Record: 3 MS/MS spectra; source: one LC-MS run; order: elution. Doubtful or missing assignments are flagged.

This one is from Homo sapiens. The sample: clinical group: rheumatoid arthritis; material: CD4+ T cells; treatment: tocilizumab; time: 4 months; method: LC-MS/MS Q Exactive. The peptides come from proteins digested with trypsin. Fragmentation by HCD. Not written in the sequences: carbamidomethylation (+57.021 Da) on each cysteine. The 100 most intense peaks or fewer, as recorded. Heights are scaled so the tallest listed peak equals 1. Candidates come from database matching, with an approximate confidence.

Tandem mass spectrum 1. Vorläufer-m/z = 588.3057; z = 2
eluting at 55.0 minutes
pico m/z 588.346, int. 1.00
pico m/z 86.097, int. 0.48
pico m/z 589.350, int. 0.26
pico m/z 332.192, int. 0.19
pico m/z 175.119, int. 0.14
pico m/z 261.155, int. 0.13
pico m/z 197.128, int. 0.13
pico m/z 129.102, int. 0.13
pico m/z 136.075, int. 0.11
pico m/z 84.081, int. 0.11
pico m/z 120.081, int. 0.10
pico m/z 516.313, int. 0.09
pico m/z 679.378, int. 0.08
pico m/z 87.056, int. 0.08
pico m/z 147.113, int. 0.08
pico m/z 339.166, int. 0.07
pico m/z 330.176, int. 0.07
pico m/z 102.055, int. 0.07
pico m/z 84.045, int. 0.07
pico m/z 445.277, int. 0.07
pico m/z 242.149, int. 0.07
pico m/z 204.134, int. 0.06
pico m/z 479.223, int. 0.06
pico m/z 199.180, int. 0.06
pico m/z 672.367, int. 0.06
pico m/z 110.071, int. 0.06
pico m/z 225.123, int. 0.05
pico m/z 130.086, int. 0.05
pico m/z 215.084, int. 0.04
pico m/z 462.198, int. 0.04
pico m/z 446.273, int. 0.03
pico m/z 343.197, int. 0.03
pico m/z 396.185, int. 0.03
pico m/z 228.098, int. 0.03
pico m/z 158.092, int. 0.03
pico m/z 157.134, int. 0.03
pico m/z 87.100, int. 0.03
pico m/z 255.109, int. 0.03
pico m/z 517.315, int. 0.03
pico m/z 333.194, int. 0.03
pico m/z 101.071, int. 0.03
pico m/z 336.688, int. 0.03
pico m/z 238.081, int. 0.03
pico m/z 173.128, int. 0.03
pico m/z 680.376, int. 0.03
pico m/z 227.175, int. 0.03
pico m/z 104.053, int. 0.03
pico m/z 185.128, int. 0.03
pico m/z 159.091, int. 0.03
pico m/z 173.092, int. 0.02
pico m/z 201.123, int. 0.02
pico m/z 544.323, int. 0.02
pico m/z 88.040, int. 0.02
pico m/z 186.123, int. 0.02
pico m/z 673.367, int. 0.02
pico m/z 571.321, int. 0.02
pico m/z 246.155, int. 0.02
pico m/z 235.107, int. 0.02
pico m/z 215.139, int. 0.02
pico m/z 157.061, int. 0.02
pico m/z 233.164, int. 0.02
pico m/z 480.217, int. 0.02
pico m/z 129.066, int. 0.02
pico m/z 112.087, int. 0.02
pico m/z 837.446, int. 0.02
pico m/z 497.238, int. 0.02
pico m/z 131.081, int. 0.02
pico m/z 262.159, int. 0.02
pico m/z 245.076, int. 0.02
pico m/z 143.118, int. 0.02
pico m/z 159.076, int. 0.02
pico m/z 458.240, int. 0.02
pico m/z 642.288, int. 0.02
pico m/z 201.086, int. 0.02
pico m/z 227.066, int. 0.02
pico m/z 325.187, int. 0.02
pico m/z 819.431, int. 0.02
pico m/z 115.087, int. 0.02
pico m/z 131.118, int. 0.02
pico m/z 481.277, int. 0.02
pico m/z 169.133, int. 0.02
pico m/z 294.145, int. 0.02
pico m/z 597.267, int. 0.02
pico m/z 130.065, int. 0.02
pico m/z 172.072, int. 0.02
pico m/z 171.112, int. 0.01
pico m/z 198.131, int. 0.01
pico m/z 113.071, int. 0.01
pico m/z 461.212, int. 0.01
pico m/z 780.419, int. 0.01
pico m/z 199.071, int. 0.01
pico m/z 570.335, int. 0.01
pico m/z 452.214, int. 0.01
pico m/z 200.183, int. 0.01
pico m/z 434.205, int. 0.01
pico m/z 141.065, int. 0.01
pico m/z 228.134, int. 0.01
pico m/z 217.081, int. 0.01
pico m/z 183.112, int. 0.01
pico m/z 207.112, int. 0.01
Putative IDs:
#1 [Gln->pyro-Glu]-QLNGTYAIAGGK (prob. 99%)
Calculated monoisotopic mass: 1174.5982 Da
Share of listed intensity explained: 48%
Backbone bonds with an ion: 10 of 11
Observed mass: 1174.597 Da
Annotated peaks:
a1: 84.045
imm K-NH3: 84.081
imm L/I: 86.097
imm N: 87.056
imm L/I+i: 87.100
imm Q: 101.071
internal AG: 129.066
y1-H2O: 129.102
y1-NH3: 130.086
internal GT-CO: 131.081
imm Y: 136.075
internal GT-H2O: 141.065
y1: 147.113
internal AI-CO: 157.134
internal GT: 159.076
internal NG: 172.072
internal AI: 185.128
y2-H2O: 186.123
a2: 197.128
a2+i: 198.131
y2: 204.134
b2-H2O: 207.112
b2: 225.123
internal LN: 228.134
internal YA: 235.107
internal IAG: 242.149
y3: 261.155
y3+i: 262.159
y4: 332.192
y4+i: 333.194
b3: 339.166
b4: 396.185
y5: 445.277
b5-H2O: 479.223
b5: 497.238
y6: 516.313
y6+i: 517.315
b6-H2O: 642.288
y7: 679.378
y7+i: 680.376
y8: 780.419
y9-H2O: 819.431
y9: 837.446

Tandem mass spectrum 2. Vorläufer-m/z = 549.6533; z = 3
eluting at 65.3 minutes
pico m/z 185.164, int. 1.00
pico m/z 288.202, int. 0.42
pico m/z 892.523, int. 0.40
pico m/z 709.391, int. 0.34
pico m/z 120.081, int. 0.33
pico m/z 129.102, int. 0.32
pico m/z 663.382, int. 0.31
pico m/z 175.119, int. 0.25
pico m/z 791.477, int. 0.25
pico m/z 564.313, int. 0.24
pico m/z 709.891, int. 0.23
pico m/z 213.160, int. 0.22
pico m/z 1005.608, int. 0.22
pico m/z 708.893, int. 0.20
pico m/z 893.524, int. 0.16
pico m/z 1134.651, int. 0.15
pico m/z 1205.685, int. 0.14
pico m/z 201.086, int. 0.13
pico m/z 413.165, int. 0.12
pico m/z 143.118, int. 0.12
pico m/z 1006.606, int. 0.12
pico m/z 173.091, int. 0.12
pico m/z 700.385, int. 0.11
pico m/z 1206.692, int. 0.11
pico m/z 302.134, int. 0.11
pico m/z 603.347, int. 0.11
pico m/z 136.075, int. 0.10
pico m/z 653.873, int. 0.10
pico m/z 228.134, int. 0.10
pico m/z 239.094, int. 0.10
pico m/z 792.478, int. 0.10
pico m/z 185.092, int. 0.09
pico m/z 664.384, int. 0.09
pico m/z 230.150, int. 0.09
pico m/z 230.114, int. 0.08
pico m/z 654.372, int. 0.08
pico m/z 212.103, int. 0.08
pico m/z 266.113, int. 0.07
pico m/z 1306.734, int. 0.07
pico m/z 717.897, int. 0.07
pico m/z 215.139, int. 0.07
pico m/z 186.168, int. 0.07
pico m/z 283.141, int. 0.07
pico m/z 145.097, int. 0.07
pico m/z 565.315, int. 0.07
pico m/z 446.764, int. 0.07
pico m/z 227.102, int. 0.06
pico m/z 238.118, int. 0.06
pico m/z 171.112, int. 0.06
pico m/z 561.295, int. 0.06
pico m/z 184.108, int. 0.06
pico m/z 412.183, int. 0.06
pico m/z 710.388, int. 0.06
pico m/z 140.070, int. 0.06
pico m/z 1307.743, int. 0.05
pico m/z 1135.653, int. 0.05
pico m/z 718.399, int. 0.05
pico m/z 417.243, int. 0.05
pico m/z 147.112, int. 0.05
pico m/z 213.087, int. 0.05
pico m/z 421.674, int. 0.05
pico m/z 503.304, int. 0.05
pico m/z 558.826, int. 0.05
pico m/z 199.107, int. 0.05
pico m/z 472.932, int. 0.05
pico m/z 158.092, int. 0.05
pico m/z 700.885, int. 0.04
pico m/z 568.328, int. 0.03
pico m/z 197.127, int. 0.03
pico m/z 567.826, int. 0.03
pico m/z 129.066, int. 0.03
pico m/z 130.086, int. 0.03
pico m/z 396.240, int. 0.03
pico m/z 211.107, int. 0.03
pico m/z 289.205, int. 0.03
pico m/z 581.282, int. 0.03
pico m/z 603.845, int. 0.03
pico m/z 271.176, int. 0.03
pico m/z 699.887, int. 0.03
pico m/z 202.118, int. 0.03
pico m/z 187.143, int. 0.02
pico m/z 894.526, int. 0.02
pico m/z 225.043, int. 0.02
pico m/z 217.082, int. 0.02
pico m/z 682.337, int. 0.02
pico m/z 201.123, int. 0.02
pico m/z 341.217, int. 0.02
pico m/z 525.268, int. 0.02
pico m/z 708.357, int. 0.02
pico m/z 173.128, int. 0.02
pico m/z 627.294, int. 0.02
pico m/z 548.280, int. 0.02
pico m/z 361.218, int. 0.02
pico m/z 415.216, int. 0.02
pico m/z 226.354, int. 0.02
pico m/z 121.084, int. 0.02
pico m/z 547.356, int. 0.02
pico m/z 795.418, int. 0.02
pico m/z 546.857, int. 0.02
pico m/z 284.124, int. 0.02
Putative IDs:
#1 LVQTAELTKVFEIR (prob. 99%)
Calculated monoisotopic mass: 1645.9403 Da
Share of listed intensity explained: 77%
Backbone bonds with an ion: 12 of 13
Observed mass: 1645.938 Da
Annotated peaks:
imm F: 120.081
imm F+i: 121.084
internal TA-CO: 145.097
y1-NH3: 158.092
internal TA: 173.091
y1: 175.119
a2: 185.164
a2+i: 186.168
internal LT-CO: 187.143
internal LT-H2O: 197.127
internal AE: 201.086
internal QT-CO: 202.118
internal QT-H2O: 212.103
b2: 213.160
internal LT: 215.139
internal VQ: 228.134
internal QT: 230.114
internal TK: 230.150
y2-NH3: 271.176
internal TAE-H2O: 284.124
y2: 288.202
y2+i: 289.205
internal TAE: 302.134
b3: 341.217
y6²⁺: 396.240
internal TAEL: 415.216
y3: 417.243
y7²⁺: 446.764
y8²⁺: 503.304
y9-H2O²⁺: 558.826
y4: 564.313
y4+i: 565.315
y9²⁺: 567.826
y9²⁺+i: 568.328
y10²⁺: 603.347
y10²⁺+i: 603.845
y11²⁺: 653.873
y11²⁺+i: 654.372
y5: 663.382
y5+i: 664.384
y12-H2O²⁺: 708.893
y12-NH3²⁺: 709.391
y12-NH3²⁺+i: 709.891
y12-NH3²⁺+2i: 710.388
y12²⁺: 717.897
y12²⁺+i: 718.399
y6: 791.477
y6+i: 792.478
y7: 892.523
y7+i: 893.524
y7+2i: 894.526
y8: 1005.608
y8+i: 1006.606
y9: 1134.651
y9+i: 1135.653
y10: 1205.685
y10+i: 1206.692
y11: 1306.734
y11+i: 1307.743

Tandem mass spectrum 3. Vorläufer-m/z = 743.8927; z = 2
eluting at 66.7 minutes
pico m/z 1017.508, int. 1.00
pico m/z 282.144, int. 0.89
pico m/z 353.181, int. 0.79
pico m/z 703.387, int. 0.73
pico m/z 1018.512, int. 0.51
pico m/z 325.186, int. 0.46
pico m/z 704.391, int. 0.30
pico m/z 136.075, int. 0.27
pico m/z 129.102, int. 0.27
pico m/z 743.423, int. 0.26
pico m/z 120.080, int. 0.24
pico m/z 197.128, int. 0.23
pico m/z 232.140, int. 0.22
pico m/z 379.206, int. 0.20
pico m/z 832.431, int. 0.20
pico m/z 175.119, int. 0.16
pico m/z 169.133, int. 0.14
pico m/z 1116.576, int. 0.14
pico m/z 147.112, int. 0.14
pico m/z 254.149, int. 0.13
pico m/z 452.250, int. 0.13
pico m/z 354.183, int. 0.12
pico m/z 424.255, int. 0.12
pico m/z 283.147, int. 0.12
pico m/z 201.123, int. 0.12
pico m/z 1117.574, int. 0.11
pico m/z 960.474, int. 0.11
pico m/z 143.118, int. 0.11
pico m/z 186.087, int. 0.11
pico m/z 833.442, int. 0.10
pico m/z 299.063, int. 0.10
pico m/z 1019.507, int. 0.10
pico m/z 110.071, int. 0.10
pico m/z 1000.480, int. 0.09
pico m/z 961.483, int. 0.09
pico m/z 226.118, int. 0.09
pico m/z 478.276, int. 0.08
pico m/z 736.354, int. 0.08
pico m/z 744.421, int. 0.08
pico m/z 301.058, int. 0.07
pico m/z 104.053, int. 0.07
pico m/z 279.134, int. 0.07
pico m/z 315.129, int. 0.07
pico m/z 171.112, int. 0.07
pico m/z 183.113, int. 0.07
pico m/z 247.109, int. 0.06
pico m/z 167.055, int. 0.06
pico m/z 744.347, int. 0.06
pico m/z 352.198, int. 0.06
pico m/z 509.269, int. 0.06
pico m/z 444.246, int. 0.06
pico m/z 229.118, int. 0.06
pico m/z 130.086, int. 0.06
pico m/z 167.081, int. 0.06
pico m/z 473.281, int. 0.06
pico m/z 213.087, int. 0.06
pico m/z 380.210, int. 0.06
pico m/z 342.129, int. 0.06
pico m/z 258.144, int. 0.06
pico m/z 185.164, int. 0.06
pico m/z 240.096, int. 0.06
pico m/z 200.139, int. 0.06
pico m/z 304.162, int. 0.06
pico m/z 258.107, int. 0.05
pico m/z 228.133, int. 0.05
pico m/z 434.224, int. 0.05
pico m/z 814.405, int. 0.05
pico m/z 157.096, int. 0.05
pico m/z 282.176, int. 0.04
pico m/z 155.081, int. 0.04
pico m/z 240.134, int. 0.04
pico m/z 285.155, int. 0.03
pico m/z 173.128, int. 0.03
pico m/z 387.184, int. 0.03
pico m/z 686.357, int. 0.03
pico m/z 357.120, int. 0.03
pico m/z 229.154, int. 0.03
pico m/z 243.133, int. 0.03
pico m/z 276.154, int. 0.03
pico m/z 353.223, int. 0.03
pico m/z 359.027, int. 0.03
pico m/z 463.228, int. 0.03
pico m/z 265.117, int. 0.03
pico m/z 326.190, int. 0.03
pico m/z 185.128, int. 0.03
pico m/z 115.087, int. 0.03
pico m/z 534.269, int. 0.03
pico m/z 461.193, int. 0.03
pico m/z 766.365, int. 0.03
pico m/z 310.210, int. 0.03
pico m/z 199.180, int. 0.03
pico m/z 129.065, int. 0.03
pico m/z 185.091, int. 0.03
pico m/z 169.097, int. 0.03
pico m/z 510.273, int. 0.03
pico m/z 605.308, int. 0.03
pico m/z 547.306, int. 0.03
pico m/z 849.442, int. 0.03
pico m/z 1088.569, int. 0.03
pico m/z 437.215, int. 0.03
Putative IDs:
#1 Q[Deamidated]VAAVGQEPQVFGR (prob. 50%)
#2 QVAAVGQEPQVFGR picked at isotope +1 (prob. 40%)
The extra dalton could be deamidation or an isotope peak.
Observed mass: 1485.771 Da
Annotated peaks (top candidate):
imm F: 120.080
internal VG-CO: 129.102
internal VA-CO: 143.118
internal VG: 157.096
internal VA: 171.112
y1: 175.119
internal GQ: 186.087
internal QV-CO: 200.139
a2: 201.123
internal PQ: 226.118
internal QV: 228.133
b2: 229.118
y2: 232.140
internal QE-H2O: 240.096
internal QE: 258.107
b3-H2O: 282.144
b3-H2O+i: 283.147
internal VGQ: 285.155
internal GQE: 315.129
internal PQV: 325.186
internal PQV+i: 326.190
b4-H2O: 353.181
b4-H2O+i: 354.183
y3: 379.206
y3+i: 380.210
b5-H2O: 452.250
y4: 478.276
b6-H2O: 509.269
b6-H2O+i: 510.273
y6-NH3: 686.357
y6: 703.387
y6+i: 704.391
b8-H2O: 766.365
y7: 832.431
y7+i: 833.442
y9-NH3: 1000.480
y9: 1017.508
y9+i: 1018.512
y9+2i: 1019.507
y10: 1116.576
y10+i: 1117.574